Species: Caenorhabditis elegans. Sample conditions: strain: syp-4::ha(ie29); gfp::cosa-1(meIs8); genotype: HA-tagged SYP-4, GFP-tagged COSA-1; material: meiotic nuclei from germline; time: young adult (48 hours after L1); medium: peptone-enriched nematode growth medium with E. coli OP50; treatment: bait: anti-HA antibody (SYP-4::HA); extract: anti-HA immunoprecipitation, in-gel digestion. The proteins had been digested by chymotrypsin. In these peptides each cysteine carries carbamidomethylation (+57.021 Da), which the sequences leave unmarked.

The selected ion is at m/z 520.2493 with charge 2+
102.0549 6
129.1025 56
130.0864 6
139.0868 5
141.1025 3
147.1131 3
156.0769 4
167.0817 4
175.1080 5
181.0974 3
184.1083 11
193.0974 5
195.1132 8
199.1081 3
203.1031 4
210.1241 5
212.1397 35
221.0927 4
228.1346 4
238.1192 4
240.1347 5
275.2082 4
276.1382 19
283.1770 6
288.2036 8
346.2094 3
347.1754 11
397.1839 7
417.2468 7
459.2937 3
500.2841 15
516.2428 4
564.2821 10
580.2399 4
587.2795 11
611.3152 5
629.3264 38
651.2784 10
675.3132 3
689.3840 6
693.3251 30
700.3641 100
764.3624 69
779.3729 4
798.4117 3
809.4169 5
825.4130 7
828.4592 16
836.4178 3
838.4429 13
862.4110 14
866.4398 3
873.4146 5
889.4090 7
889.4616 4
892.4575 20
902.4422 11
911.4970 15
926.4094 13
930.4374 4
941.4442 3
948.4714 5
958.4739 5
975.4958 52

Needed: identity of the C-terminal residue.
L/I, that is, leucine or isoleucine.

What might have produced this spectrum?
M[Oxidation]KAEM[Oxidation]ERL
Reliability: almost certain, 99%

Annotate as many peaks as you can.
700.3641 = y6-CH4SO, 764.3624 = y6, 629.3264 = y5-CH4SO, 212.1397 = b2-CH4SO, 693.3251 = y5, 892.4575 = y7, 276.1382 = b2, 828.4592 = y7-CH4SO, 500.2841 = y4-CH4SO, 347.1754 = b3, 564.2821 = y4, 288.2036 = y2, 417.2468 = y3, 283.1770 = b3-CH4SO, 102.0549 = Imm-E, 675.3132 = y5-H2O

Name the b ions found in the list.
b2 and b3.